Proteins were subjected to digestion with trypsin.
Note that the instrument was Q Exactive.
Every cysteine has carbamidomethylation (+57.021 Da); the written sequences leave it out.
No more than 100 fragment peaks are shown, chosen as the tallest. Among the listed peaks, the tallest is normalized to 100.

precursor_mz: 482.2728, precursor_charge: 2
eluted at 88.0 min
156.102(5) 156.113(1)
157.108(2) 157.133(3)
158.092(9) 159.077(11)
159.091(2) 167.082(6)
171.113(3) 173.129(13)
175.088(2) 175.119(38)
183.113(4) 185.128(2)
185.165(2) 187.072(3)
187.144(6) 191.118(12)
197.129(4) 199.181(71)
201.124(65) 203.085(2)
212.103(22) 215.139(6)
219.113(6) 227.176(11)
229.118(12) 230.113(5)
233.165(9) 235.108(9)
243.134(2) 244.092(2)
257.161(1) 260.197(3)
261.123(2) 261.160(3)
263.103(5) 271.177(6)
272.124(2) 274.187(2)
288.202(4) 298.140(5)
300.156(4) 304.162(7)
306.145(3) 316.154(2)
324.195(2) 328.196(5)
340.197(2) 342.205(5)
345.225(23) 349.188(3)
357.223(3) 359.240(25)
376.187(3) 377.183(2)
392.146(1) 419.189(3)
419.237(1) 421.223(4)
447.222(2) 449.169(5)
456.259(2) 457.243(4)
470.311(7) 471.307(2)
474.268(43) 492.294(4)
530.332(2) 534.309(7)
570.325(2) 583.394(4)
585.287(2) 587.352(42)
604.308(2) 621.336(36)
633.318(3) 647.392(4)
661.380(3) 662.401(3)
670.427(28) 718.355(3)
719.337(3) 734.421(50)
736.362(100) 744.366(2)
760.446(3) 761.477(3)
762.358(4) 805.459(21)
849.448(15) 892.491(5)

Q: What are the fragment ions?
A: y1 +R at 175.119; y2 +I at 288.202; y3 +A at 359.240; y4 +D at 474.268; y5 +I at 587.352; y6 +F at 734.421; y7 +A at 805.459; y8 +S at 892.491; b2 +AS at 159.077; b3 +A at 230.113; b4 +F at 377.183; y1-H2O at 157.108; y1-NH3 at 158.092; y2-NH3 at 271.177; y4-H2O at 456.259; y4-NH3 at 457.243; y5-NH3 at 570.325; b3-H2O at 212.103; a4 at 349.188; internal IDA at 300.156; internal SAF at 306.145; internal FID at 376.187; internal AFID at 447.222

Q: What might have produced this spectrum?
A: ASAFIDAIR
Conf.: 0.99

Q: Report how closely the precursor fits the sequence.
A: The error is +13.0 ppm relative to the theoretical m/z of 482.2665.